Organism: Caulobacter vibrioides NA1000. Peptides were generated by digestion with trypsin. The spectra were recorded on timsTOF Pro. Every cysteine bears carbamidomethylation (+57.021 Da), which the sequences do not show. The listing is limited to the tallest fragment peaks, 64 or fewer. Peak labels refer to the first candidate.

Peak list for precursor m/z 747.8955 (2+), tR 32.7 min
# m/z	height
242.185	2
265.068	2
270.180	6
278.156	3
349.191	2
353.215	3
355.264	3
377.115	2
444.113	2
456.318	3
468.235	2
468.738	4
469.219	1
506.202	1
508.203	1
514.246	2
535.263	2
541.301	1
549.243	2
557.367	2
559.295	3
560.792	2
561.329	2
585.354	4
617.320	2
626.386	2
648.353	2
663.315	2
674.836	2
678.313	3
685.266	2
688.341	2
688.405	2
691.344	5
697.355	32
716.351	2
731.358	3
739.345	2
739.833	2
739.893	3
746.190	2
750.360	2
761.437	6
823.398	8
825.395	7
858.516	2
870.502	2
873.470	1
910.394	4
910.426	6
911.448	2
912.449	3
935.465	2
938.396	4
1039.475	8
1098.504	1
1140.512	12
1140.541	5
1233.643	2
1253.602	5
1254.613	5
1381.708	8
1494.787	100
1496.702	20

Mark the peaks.
prec at 1494.787 | y10 at 1140.512 | y9 at 1039.475 | y7 at 823.398 | y12 at 1381.708 | y8 at 910.426 | y12^2 at 691.344 | y11 13C at 1254.613 | y11 at 1253.602 | b5 at 585.354 | b4 at 456.318 | b3 at 355.264 | y2 at 278.156 | b2 at 242.185 | a5 at 557.367 | y3 at 349.191 | b8 at 870.502 | b12^2 at 674.836

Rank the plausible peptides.
LKLTESPTFEAMK
Probability: 99%

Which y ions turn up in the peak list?
y2, y3, y7, y8, y9, y10, y11 and y12.

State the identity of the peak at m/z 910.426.
The ion at m/z 910.426 is y8, corresponding to the last 8 residues (SPTFEAMK), charge 1+.